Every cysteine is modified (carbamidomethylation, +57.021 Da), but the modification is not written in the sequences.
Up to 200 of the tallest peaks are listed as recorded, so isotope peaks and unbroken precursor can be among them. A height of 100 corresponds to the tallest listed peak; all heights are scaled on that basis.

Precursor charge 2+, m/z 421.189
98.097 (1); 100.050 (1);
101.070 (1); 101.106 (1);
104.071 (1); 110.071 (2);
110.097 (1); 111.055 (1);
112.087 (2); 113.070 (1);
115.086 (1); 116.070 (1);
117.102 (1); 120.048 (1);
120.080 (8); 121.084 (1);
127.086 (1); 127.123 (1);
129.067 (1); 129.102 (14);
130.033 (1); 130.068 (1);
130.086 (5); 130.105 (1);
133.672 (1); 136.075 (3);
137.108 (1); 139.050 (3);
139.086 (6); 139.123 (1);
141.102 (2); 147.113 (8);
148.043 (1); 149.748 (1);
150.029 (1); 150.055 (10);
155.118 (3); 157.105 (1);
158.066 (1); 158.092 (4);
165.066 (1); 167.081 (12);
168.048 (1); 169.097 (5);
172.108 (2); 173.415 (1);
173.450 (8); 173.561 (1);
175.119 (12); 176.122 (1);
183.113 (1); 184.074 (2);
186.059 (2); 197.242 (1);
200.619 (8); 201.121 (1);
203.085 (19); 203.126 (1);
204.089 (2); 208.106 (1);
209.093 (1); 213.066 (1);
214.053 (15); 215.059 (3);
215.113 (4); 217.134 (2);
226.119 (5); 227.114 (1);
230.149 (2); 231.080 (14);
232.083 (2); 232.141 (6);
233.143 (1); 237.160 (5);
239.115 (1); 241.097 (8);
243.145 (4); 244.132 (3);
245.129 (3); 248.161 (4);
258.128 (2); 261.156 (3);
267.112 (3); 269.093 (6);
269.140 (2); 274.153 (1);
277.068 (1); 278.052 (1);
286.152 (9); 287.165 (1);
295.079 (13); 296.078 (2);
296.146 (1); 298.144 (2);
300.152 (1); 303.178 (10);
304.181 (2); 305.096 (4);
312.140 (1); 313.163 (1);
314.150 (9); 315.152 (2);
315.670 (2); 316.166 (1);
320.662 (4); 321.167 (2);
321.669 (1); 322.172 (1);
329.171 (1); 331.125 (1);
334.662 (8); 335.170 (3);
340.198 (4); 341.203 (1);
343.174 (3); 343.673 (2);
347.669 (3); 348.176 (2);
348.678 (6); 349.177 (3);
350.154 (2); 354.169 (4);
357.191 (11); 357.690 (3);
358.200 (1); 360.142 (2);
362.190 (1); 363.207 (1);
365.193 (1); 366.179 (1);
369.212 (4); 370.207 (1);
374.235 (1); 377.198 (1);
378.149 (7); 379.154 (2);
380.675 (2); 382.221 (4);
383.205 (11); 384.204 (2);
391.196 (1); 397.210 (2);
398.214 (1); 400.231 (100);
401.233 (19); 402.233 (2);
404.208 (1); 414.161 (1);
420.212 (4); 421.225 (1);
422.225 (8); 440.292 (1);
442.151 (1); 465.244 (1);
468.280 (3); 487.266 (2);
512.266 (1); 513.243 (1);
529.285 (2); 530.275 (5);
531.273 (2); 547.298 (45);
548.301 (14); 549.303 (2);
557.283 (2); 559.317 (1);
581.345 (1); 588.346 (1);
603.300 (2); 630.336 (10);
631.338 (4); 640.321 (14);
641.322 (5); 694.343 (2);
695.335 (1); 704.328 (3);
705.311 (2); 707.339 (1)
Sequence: M[+15.9949]M[+15.9949]FPAGR, probability 99%
PTMs: oxidation on M1 and oxidation on M2
Chemical formula: C35H56N10O10S2
Intensity explained: 50%
Neutral mass: 840.363 Da
Stretches of unproven order: none
Fragment annotation:
175.119	y1
232.141	y2
303.178	y3
400.231	y4
200.619	y4 2+
547.298	y5
274.153	y5 2+
347.669	y6 2+
295.079	b2
442.151	b3
158.092	y1-NH3
215.113	y2-NH3
286.152	y3-NH3
382.221	y4-H2O
383.205	y4-NH3
530.275	y5-NH3
630.336	y6-CH4SO
315.670	y6-CH4SO 2+
231.080	b2-CH4SO
277.068	b2-H2O
378.149	b3-CH4SO
120.048	a1
101.070	int AG-CO
129.067	int AG
141.102	int PA-CO
169.097	int PA
217.134	int FP-CO
226.119	int PAG
245.129	int FP
316.166	int FPA
112.087	immonium R-NH3
120.080	immonium F
121.084	immonium F isotope
176.122	y1 isotope
201.121	y4 2+ isotope
232.083	b2-CH4SO isotope
233.143	y2 isotope
304.181	y3 isotope
379.154	b3-CH4SO isotope
401.233	y4 isotope
402.233	y4 2nd isotope
531.273	y5-NH3 isotope
548.301	y5 isotope
549.303	y5 2nd isotope
631.338	y6-CH4SO isotope

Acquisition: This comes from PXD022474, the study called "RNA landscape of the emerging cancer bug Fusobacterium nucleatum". The biological source of the sample is Fusobacterium nucleatum subsp. nucleatum ATCC 23726. Experimental condition: strain: ATCC 23726. Proteins were digested with trypsin. Fragment spectra were generated by HCD and measured on Orbitrap Fusion.